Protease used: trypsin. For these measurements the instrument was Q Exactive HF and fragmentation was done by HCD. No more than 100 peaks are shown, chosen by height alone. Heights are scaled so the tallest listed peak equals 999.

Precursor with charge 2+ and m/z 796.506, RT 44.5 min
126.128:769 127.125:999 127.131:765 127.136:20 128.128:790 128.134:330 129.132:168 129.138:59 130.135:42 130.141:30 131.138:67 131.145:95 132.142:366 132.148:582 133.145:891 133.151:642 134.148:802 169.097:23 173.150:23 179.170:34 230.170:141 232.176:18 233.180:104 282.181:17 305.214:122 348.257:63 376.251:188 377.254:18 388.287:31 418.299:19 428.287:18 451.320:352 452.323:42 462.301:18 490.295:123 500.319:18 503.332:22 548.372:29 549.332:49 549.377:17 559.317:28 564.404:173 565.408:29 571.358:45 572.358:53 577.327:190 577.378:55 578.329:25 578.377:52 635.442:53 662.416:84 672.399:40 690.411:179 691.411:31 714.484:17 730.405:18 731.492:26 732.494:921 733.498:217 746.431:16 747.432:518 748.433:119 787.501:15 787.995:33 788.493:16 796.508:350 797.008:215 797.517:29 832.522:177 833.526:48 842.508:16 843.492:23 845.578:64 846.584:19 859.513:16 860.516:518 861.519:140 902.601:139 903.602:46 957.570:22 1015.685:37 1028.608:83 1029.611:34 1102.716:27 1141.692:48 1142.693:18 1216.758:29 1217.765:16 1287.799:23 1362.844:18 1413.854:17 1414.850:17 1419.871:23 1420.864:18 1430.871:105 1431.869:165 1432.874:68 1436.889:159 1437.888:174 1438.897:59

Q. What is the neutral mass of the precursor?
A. Take the m/z, subtract 1.00728, multiply what remains by 2, and you get 1590.997 Da.

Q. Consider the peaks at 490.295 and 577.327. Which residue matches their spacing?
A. That is a gap of 87.032, so it matches serine (S) (residue mass 87.032).

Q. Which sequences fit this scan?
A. {"(tmtpro)-ANSLGLPALK(tmtpro)": "99%"}

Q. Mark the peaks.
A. 126.128 tag reporter; 127.125 tag reporter; 127.131 tag reporter; 127.136 tag reporter; 128.128 tag reporter; 128.134 tag reporter; 129.132 tag reporter; 129.138 tag reporter; 130.135 tag reporter; 130.141 tag reporter; 131.138 tag reporter; 131.145 tag reporter; 132.142 tag reporter; 132.148 tag reporter; 133.145 tag reporter; 133.151 tag reporter; 134.148 tag reporter; 169.097 int. PA; 282.181 int. LPA; 305.214 intact tag; 348.257 a1; 376.251 b1; 377.254 b1 13C; 451.320 y1; 452.323 y1 13C; 462.301 a2; 490.295 b2; 549.332 a3; 559.317 b3-H2O; 564.404 y2; 565.408 y2 13C; 577.327 b3; 578.329 b3 13C; 635.442 y3; 662.416 a4; 672.399 b4-H2O; 690.411 b4; 691.411 b4 13C; 714.484 y4-H2O; 730.405 b5-NH3; 732.494 y4; 733.498 y4 13C; 747.432 b5; 748.433 b5 13C; 787.501 prec-H2O++; 787.995 prec-NH3++; 788.493 prec-NH3++ 13C; 796.508 prec++; 797.008 prec++ 13C; 797.517 prec++ 13C2; 832.522 a6; 833.526 a6 13C; 842.508 b6-H2O; 843.492 b6-NH3; 845.578 y5; 846.584 y5 13C; 860.516 b6; 861.519 b6 13C; 902.601 y6; 903.602 y6 13C; 957.570 b7; 1015.685 y7; 1028.608 b8; 1029.611 b8 13C; 1102.716 y8; 1141.692 b9; 1142.693 b9 13C; 1216.758 y9; 1217.765 y9 13C

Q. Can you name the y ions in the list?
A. y1, y2, y3, y4, y5, y6, y7, y8 and y9.

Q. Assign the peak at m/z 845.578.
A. m/z 845.578 is assigned as y5, that is, the last 5 residues (LPALK), charge 1+.

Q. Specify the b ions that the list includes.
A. b1, b2, b3, b4, b5, b6, b7, b8 and b9.

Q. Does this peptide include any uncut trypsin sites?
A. Missed cleavages: none.